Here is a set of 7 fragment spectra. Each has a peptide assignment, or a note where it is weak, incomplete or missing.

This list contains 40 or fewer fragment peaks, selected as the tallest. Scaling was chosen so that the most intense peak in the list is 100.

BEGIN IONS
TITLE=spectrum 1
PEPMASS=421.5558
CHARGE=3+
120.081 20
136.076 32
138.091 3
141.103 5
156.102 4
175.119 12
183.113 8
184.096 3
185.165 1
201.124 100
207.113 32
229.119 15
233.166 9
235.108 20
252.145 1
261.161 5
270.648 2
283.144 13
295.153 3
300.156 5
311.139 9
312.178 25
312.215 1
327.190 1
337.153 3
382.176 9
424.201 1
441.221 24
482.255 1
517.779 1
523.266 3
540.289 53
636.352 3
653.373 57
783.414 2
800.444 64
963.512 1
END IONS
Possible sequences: {"DLAYFLVEHR": "high, 99%"}
Fragment matches: [(201.12, "a2"), (800.44, "y6"), (653.37, "y5"), (540.29, "y4"), (207.11, "int. AY-CO"), (136.08, "imm. Y"), (312.18, "y2"), (441.22, "y3"), (120.08, "imm. F"), (235.11, "int. AY"), (229.12, "b2"), (283.14, "int. YF-CO"), (175.12, "y1"), (382.18, "int. AYF"), (233.17, "int. FL-CO"), (311.14, "int. YF"), (261.16, "int. FL"), (300.16, "b3"), (295.15, "y2-NH3"), (636.35, "y5-NH3"), (523.27, "y4-NH3"), (270.65, "y4++"), (783.41, "y6-NH3"), (482.26, "y7++"), (327.19, "y5++"), (517.78, "y8++"), (963.51, "y7")]

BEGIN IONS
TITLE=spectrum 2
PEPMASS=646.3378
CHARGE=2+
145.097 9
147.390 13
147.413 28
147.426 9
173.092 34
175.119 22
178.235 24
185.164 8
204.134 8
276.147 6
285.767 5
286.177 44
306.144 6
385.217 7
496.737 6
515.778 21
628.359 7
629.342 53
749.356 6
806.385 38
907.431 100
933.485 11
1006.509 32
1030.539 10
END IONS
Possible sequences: {"TALVTGC[+57.0215]NTGIGK": "low, 55%", "TAIVTGC[+57.0215]NTGIGK": "low, 45%"}
Fragment matches, taking the likeliest candidate: [(907.43, "y9"), (286.18, "b3"), (806.39, "y8"), (173.09, "b2"), (1006.51, "y10"), (145.10, "a2"), (204.13, "y2"), (749.36, "y7")]

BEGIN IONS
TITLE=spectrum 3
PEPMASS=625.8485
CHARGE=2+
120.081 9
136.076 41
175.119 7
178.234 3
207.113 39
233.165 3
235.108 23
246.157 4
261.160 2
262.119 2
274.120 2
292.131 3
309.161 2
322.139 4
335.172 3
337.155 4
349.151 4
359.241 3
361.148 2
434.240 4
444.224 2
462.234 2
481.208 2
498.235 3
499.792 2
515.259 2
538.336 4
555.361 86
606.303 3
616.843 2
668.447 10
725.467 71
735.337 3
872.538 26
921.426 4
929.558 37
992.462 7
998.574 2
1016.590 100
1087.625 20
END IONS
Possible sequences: {"YASGFGLPVLAR": "high, 99%"}
Fragment matches: [(1016.59, "y10"), (555.36, "y5"), (725.47, "y7"), (136.08, "imm. Y"), (207.11, "a2"), (929.56, "y9"), (872.54, "y8"), (235.11, "b2"), (1087.63, "y11"), (668.45, "y6"), (120.08, "imm. F"), (175.12, "y1"), (538.34, "y5-NH3"), (349.15, "int. SGFG"), (322.14, "b3"), (246.16, "y2"), (292.13, "int. SGF"), (359.24, "y3"), (616.84, "parent-H2O++"), (361.15, "b4-H2O"), (499.79, "y10-H2O++"), (998.57, "y10-H2O"), (262.12, "int. GFG"), (274.12, "int. SGF-H2O")]

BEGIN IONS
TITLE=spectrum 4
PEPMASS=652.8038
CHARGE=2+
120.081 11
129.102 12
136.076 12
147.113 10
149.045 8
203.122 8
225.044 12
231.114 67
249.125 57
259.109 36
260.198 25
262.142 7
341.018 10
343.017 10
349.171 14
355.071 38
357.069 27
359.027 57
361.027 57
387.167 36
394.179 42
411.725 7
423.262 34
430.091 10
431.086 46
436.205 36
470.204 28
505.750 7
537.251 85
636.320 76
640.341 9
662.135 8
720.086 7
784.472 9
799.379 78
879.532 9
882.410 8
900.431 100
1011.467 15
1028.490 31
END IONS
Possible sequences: {"EFQTYVTSSDK": "high, 99%"}
Fragment matches: [(900.43, "y8"), (537.25, "y5"), (799.38, "y7"), (636.32, "y6"), (249.13, "a2"), (436.21, "y4"), (259.11, "b2-H2O"), (387.17, "b3-H2O"), (1028.49, "y9"), (1011.47, "y9-NH3"), (349.17, "y3"), (136.08, "imm. Y"), (129.10, "y1-H2O"), (120.08, "imm. F"), (147.11, "y1"), (262.14, "y2")]

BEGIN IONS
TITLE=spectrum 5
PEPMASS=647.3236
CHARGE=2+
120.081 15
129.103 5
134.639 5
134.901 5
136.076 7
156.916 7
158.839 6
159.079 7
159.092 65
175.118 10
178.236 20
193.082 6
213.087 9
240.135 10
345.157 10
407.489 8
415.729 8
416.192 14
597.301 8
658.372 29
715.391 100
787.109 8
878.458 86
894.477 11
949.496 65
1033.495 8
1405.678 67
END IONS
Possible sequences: {"TGWAYGPAALMR": "high, 99%"}
Fragment matches: [(715.39, "y7"), (878.46, "y8"), (949.50, "y9"), (159.09, "imm. W"), (658.37, "y6"), (416.19, "b4"), (345.16, "b3"), (240.14, "int. PAA"), (175.12, "y1"), (159.08, "b2"), (136.08, "imm. Y")]

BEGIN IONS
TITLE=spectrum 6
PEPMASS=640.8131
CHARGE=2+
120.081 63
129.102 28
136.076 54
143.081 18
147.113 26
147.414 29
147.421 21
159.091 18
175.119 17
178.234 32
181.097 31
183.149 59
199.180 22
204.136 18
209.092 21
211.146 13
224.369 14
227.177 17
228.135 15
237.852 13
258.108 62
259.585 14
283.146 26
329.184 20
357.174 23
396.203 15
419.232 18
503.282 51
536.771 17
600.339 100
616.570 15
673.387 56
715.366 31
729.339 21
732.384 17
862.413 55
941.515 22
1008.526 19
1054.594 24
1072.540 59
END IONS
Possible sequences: {"[-17.0265]-QPPIM[+15.9949]DPAGLDK": "high, 99%"}
Fragment matches: [(600.34, "y6"), (1072.54, "y10"), (862.41, "y8"), (503.28, "y5"), (715.37, "y7"), (181.10, "a2"), (129.10, "y1-H2O"), (147.11, "y1"), (209.09, "b2"), (419.23, "b4"), (536.77, "y10++")]

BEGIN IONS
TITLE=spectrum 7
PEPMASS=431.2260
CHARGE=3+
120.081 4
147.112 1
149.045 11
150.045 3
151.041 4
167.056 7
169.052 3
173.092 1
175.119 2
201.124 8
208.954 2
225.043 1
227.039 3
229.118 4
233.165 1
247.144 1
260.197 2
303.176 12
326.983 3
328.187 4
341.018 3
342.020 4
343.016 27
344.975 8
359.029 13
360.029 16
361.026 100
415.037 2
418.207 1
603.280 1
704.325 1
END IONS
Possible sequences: {"DLVFITNADQR": "fairly high, 90%"}
Fragment matches: [(303.18, "y2"), (201.12, "a2"), (229.12, "b2"), (120.08, "imm. F"), (328.19, "b3"), (175.12, "y1"), (704.33, "y6"), (603.28, "y5"), (418.21, "y3")]

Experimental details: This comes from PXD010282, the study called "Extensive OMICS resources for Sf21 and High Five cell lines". Organisms in this study: Spodoptera frugiperda and Trichoplusia ni. The digest was prepared with trypsin. Multiply charged fragments may be listed at their singly charged m/z, since the data were charge-deconvoluted.